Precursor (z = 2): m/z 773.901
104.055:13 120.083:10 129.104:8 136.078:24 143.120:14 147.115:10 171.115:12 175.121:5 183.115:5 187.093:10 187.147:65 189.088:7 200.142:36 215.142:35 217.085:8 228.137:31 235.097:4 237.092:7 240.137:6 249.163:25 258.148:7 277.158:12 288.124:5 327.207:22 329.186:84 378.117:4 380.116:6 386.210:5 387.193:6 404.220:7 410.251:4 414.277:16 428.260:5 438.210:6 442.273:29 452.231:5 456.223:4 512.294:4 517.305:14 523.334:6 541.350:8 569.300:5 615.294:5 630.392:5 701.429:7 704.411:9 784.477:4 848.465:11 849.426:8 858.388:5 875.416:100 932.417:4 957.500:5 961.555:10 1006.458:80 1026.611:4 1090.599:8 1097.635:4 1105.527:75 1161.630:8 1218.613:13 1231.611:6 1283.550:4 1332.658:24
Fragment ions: y1 +R (175.12), y4 +GYG (452.23), y5 +Y (615.29), y7 +PY (875.42), y7++ (438.21), y8 +M (1006.46), y9 +V (1105.53), y10 +I (1218.61), y11 +N (1332.66), b2 +TI (215.14), b3 +N (329.19), b4 +I (442.27), y7-NH3 (858.39), b5-H2O (523.33), a2 (187.15), a4 (414.28), IN-CO internal (200.14), IN internal (228.14), NIV internal (327.21), Imm-M (104.06), Imm-Y (136.08)
Proposed sequence: TINIVMPYYGYGR - confident, 99%
Modified residues: none
Calculated monoisotopic mass: 1545.7650 Da
Explained intensity: 68%
Backbone bonds with an ion: 8 of 12
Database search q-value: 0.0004
Source protein: Putative ribose-phosphate pyrophosphokinase (prs, A0A5F0N4F1)
Location: 90-102
Species: Carnobacterium divergens
Neutral mass: 1545.787 Da
Residues the ladder does not order: T1-I2, P7-Y8, G10-G12

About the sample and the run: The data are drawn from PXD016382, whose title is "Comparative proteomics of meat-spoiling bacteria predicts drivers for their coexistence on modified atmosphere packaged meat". Experimental condition: material: bacterial cells; medium: meat simulation medium; time: exponential growth phase. For digestion, trypsin was used. Spectra from Q Exactive HF-X, fragmentation method HCD.